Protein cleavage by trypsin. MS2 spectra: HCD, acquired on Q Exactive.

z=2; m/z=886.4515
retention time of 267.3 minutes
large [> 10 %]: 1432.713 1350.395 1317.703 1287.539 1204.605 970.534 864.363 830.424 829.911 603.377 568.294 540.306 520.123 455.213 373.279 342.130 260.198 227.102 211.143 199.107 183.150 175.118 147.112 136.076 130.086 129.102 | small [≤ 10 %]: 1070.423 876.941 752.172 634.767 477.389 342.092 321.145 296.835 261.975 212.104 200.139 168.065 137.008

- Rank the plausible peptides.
    IPEDLGDNTDVTELLK | 99%

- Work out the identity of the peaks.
  y15 2+ 829.911
PED internal 342.130
b4 455.213
PE internal 227.102
y13 1432.713
y1 147.112
a2 183.150
y1-H2O 129.102
b2 211.143
y11 1204.605
y1-NH3 130.086
y2 260.198
y5 603.377
y3 373.279
y12 1317.703
b5 568.294
a5 540.306
PE-CO internal 199.107

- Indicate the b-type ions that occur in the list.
  b2, b4 and b5.

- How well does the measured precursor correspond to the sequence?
  The theoretical value, m/z 886.4516, yields a relative error of -0.2 ppm.